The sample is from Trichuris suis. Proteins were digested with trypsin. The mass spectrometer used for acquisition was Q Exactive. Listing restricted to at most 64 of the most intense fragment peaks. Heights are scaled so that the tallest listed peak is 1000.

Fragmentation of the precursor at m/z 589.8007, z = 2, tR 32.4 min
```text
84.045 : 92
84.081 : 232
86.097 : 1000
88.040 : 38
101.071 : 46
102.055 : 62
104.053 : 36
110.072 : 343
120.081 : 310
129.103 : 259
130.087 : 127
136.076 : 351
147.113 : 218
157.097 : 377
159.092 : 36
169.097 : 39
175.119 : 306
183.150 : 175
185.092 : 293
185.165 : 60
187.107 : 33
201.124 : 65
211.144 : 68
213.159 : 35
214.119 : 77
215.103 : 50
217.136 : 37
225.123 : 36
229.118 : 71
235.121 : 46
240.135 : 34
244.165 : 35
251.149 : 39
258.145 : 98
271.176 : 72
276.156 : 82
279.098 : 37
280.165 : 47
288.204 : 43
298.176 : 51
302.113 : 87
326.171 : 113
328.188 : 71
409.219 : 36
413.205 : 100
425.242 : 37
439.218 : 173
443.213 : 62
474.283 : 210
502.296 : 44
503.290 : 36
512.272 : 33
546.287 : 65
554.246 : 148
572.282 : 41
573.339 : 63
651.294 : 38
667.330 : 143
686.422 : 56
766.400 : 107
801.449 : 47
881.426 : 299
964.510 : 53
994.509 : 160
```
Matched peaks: 147.113 (y1), 276.156 (y2), 439.218 (y3), 554.246 (y4), 667.330 (y5), 766.400 (y6), 881.426 (y7), 994.509 (y8), 546.287 (y9++), 185.092 (b2), 298.176 (b3), 413.205 (b4), 512.272 (b5), 129.103 (y1-H2O), 130.087 (y1-NH3), 258.145 (y2-H2O), 280.165 (b3-H2O), 157.097 (a2), 183.150 (internal PL-CO), 185.165 (internal VI-CO), 187.107 (internal DV-CO), 201.124 (internal LD-CO), 211.144 (internal PL), 213.159 (internal VI), 215.103 (internal DV), 229.118 (internal LD), 279.098 (internal DY), 326.171 (internal PLD), 328.188 (internal LDV), 425.242 (internal PLDV), 443.213 (internal DVID), 84.045 (immonium E-H2O), 84.081 (immonium K-NH3), 86.097 (immonium L/I), 88.040 (immonium D), 102.055 (immonium E), 136.076 (immonium Y)
Candidates:
1. SPLDVIDYEK (99%)
Mods: none | Precursor error: +0.2 ppm | Matched intensity: 71% | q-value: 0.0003 | Order not shown by the fragments: none